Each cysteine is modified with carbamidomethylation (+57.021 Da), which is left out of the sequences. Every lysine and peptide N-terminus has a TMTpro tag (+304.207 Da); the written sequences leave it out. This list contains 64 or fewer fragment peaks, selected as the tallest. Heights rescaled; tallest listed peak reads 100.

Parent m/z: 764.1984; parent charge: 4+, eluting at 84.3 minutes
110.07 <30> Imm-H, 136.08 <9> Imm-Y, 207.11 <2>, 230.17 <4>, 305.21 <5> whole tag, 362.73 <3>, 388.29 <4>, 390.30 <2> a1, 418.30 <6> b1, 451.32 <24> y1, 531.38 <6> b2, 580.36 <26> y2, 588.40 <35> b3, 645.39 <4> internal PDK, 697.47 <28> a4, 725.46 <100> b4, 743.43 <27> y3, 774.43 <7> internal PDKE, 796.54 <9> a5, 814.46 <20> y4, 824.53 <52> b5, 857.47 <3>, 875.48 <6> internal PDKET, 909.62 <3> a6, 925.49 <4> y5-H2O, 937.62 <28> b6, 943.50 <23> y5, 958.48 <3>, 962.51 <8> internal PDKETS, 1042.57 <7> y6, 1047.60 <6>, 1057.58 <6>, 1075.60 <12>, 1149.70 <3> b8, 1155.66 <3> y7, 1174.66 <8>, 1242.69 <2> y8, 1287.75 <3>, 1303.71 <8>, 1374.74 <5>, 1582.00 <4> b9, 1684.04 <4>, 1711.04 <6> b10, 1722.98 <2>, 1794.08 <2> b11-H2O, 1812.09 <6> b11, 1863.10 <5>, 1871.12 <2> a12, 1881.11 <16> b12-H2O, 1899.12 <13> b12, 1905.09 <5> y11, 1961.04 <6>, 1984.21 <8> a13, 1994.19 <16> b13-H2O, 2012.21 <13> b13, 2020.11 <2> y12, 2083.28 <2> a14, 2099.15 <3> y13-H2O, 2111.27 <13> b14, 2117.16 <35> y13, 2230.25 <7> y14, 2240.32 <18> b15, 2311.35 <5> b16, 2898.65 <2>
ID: IIGHVLPDKETSLVEAYEK
Reliability: 99%
PTMs: only the fixed ones
Molecular formula: C121[13C]21H232N26[15N]6O40
Mass error: +0.5 ppm
Explained intensity: 89%
Bond coverage: 18 of 18
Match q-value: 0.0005
Protein match: Dihydropyrimidinase-related protein 5 (Dpysl5, Q9JHU0)
Protein's organism: Rattus norvegicus
Specificity: one end was not made by the enzyme
Residues whose order the peaks leave open: none

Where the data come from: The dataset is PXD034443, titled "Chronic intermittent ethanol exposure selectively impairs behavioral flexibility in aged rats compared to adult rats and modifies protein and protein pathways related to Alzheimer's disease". Organism of origin: Rattus norvegicus. Sample conditions: material: hippocampus; time: young adult (8 weeks old at start); tmt mix: ethanol gavage and water gavage rats; fraction: 9. enzyme=trypsin. Mass spectrometer used: Q Exactive HF.